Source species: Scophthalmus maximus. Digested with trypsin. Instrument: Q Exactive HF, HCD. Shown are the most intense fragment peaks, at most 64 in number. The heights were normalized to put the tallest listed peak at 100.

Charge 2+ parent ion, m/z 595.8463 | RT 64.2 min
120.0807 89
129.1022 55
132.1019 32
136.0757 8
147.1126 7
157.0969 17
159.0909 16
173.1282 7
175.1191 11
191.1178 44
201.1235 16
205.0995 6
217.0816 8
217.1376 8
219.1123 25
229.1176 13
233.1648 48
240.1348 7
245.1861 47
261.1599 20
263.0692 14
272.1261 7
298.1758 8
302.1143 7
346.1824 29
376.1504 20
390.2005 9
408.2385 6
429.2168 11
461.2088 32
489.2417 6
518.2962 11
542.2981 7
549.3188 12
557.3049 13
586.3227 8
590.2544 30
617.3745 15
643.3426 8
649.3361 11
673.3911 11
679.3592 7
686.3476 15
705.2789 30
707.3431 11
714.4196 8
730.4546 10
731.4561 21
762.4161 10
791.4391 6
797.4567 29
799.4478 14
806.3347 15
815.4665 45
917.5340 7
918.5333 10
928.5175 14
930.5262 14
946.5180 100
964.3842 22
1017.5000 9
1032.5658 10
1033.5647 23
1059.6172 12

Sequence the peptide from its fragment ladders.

Since the precursor at m/z 595.8463 has charge 2+, its neutral mass is 1189.678 Da.

y ions, from the C-terminus, starting at water plus a proton (19.018):
y1 132.1019: +113.0841 = L/I
y2 245.1861: +113.0842 = L/I
y? 673.3911: +428.2050 = unidentified residues
y? 930.5262: +257.1351 = a gap consistent with A + W, or E + K, or R + T
Subtract the last y ion from the whole peptide (MH+): 260.16 = a gap consistent with F + L/I

From the N-terminus, the b series, with one proton (1.007) as its origin:
b2 261.1599: +260.1526 = a gap consistent with F + L/I
b3 390.2005: +129.0406 = E
b4 518.2962: +128.0957 = K
b6 714.4196: +196.1234 = a gap consistent with P + V
b7 815.4665: +101.0469 = T
b8 946.5180: +131.0515 = M
Remaining mass between the last b ion and MH+ - H2O: 226.16 = a mass that would fit L/I + L/I

Combined: (260.1526 Da)EK(196.1234 Da)TMLL. These steps give only the mass of each gap. Each L may be isoleucine.

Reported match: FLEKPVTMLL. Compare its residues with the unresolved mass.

The gap of 260.1526 is FL, calculated 260.152.
The gap of 196.1234 is PV, calculated 196.121.
Its calculated mass is 1189.678 Da, and the precursor gives 1189.678.

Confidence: very strong, 99%
Interpreted peaks: 120.0807 is F immonium, 132.1019 is y1, 233.1648 is a2, 245.1861 is y2, 261.1599 is b2, 298.1758 is internal PVT, 346.1824 is internal TML, 390.2005 is b3, 408.2385 is b7++, 429.2168 is internal PVTM, 518.2962 is b4, 542.2981 is internal PVTML, 673.3911 is y6, 714.4196 is b6, 797.4567 is b7-H2O, 815.4665 is b7, 930.5262 is y8, 946.5180 is b8